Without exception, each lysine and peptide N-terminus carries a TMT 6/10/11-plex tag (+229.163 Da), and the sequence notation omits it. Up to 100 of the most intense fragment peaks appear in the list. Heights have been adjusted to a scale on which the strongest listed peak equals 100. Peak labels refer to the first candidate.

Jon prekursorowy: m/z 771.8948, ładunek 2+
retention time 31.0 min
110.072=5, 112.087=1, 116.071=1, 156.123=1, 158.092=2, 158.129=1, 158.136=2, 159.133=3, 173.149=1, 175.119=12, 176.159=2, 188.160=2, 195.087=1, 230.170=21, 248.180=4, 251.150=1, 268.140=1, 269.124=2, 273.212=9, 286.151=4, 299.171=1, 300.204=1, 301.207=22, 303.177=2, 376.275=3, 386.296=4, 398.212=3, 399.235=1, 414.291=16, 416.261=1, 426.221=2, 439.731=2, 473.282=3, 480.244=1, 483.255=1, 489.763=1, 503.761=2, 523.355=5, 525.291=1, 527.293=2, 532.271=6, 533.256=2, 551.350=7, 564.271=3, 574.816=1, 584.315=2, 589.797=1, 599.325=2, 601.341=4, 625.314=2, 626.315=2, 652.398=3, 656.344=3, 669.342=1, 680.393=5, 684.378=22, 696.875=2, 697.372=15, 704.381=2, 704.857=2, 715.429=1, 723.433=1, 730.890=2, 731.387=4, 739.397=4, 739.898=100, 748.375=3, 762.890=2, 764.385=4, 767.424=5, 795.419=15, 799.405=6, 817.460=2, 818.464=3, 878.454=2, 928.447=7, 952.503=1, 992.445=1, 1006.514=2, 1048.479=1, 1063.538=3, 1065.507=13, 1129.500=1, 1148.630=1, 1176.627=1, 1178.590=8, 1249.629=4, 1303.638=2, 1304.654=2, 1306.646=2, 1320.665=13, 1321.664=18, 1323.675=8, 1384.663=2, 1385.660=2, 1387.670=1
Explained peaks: y1+ +R (175.119) | y2+ +Q (303.177) | y3+ +L (416.261) | y4+ +G (473.282) | y5+ +Q (601.341) | y6+ +M(ox) (748.375) | y8+ +ED (992.445) | y9+ +H (1129.500) | b1+ +A (301.207) | b2+ +L (414.291) | b3+ +H (551.350) | b4+ +E (680.393) | b5+ +D (795.419) | b5++ (398.212) | b8++ +M(ox)QG (564.271) | y1-NH3+ (158.092) | y2-NH3+ (286.151) | y3-NH3+ (399.235) | y5-NH3+ (584.315) | y6-CH4SO+ (684.378) | y7-CH4SO+ (799.405) | y8-CH4SO+ (928.447) | y9-CH4SO+ (1065.507) | y10-CH4SO+ (1178.590) | b6-CH4SO+ (878.454) | b7-CH4SO+ (1006.514) | b8-CH4SO+ (1063.538) | b9-CH4SO+ (1176.627) | a1+ (273.212) | a2+ (386.296) | a3+ (523.355) | a4+ (652.398) | a5+ (767.424) | prec-CH4SO++ (739.898) | prec-H2O++ (762.890) | internal QGL (299.171) | immonium H (110.072) | immonium R-NH3 (112.087) | whole tag (230.170)
ID: ALHEDM(ox)QGLQR
Conf.: 0.99
Formula: C61[13C]4H108N19[15N]O21S
Explained intensity: 67%
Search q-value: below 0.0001
Protein: Smoothelin like 2 (SMTNL2, A0A3Q2H2M7)
Protein positions: 30-40
Order taken from the database: none

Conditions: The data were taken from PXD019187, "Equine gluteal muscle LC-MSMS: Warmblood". Species sampled: Equus caballus. Enzymatic digestion was performed using trypsin. The peptides were measured on Q Exactive HF.